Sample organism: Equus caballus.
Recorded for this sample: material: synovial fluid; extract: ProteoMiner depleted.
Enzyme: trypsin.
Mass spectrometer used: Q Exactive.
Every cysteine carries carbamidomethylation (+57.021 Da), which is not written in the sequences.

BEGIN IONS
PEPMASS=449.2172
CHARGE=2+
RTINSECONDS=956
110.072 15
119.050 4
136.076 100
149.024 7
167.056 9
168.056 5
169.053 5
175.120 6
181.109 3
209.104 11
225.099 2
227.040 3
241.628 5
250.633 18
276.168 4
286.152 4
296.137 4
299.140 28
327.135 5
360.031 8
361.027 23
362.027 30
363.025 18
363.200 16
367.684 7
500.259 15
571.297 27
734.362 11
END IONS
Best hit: YYAHSTR (confidence 99%)
Mods: none | Precursor mass error: +6.4 ppm | Bonds covered: 6 of 6 | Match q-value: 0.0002 | Source protein: Complement factor H (CFH, F7E3H8) | Taxon: Equus caballus | Neutral mass: 896.420 Da
Peak assignments: 175.120 (y1+) | 276.168 (y2+) | 363.200 (y3+) | 500.259 (y4+) | 250.633 (y4++) | 571.297 (y5+) | 286.152 (y5++) | 734.362 (y6+) | 367.684 (y6++) | 327.135 (b2+) | 241.628 (y4-H2O++) | 299.140 (a2+) | 181.109 (internal-AH-CO) | 209.104 (internal-AH) | 225.099 (internal-HS) | 296.137 (internal-AHS) | 110.072 (imm H) | 136.076 (imm Y)